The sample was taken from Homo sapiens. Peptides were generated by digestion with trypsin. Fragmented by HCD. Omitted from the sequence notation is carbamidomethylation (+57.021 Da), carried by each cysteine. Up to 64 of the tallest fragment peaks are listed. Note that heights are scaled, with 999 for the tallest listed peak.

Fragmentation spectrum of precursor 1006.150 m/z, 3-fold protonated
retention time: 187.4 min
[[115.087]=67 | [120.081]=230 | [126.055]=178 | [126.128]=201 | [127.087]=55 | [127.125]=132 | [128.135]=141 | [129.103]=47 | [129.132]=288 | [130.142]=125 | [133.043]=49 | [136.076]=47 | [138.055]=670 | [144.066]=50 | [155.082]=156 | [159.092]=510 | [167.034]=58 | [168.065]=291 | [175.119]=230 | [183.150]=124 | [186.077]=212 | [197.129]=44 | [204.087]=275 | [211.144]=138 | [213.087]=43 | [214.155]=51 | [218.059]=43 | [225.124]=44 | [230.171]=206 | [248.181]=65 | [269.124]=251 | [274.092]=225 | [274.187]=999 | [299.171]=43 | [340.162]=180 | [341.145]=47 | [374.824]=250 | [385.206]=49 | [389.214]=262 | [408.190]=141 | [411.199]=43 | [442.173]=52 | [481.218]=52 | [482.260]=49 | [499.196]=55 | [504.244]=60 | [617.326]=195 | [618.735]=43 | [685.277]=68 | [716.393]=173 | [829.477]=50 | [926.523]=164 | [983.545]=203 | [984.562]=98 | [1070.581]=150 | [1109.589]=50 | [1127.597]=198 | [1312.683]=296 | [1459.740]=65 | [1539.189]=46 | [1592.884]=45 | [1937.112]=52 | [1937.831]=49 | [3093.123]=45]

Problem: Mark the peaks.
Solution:
175.12 → y1 +R
274.19 → y2 +V
389.21 → y3 +D
504.24 → y4 +D
617.33 → y5 +L
716.39 → y6 +V
829.48 → y7 +I
926.52 → y8 +P
983.55 → y9 +G
1070.58 → y10 +S
1127.60 → y11 +G
1312.68 → y13 +GQ
1459.74 → y14 +F
299.17 → b3 +QLG
1109.59 → y11-H2O
225.12 → b2-NH3
442.17 → b4-NH3
499.20 → b5-NH3
685.28 → b6-NH3
214.16 → a2
127.09 → PG-CO internal
155.08 → PG internal
183.15 → PI-CO internal
211.14 → PI internal
218.06 → GC internal
269.12 → PGN internal
340.16 → APGN internal
120.08 → immonium F
133.04 → immonium C(cam)
159.09 → immonium W

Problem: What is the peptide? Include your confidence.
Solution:
1. QLGCGWAMSAPGNARFGQGSGPIVLDDVR | 99%

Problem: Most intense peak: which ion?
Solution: m/z 274.187, ion y2, the last 2 residues (VR), charge 1+.

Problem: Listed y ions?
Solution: y1, y2, y3, y4, y5, y6, y7, y8, y9, y10, y11, y13 and y14.